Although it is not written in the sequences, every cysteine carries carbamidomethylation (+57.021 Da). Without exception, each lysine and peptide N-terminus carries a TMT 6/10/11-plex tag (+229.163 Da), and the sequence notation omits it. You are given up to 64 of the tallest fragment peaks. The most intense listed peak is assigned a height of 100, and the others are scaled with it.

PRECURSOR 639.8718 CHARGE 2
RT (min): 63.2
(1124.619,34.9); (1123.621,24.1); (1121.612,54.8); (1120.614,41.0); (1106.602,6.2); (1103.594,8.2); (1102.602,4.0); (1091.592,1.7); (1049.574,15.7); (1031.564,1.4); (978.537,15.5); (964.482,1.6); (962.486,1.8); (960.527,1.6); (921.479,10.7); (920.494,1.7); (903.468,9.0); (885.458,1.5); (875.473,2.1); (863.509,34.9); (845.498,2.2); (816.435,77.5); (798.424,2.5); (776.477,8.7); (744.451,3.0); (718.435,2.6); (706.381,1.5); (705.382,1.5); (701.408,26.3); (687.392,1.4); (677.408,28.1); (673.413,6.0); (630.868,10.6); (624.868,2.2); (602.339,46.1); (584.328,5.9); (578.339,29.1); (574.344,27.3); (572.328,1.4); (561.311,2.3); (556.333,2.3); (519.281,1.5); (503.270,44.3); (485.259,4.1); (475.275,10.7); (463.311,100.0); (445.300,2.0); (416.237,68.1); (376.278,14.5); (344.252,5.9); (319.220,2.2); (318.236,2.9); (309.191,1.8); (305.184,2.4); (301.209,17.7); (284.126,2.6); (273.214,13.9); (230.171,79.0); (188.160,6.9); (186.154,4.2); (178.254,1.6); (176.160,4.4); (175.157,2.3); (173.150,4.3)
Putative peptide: ADSVVDSK
Match confidence: almost certain
Modifications: only the fixed ones | Calculated mass: 1277.7233 Da | Precursor mass error: +4.5 ppm | Explained intensity: 72% | Cleavages seen: 7 of 7 | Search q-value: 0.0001 | Neutral mass: 1277.729 Da | Residues whose order the peaks leave open: none
Annotated peaks: 376.278 [y1]; 463.311 [y2]; 578.339 [y3]; 677.408 [y4]; 776.477 [y5]; 863.509 [y6]; 978.537 [y7]; 301.209 [b1]; 416.237 [b2]; 503.270 [b3]; 602.339 [b4]; 701.408 [b5]; 816.435 [b6]; 903.468 [b7]; 445.300 [y2-H2O]; 561.311 [y3-NH3]; 845.498 [y6-H2O]; 960.527 [y7-H2O]; 485.259 [b3-H2O]; 584.328 [b4-H2O]; 798.424 [b6-H2O]; 885.458 [b7-H2O]; 273.214 [a1]; 475.275 [a3]; 574.344 [a4]; 673.413 [a5]; 875.473 [a7]; 630.868 [precursor-H2O++]; 230.171 [tag ion]

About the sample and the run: Sample species: Desulfitobacterium hafniense DCB-2. Conditions of this sample: strain: DCB-2; material: cells; extract: OFF-Gel peptide fraction; fraction: 01. The digestion used trypsin. Spectra were acquired by HCD fragmentation; the instrument was Orbitrap Fusion Lumos.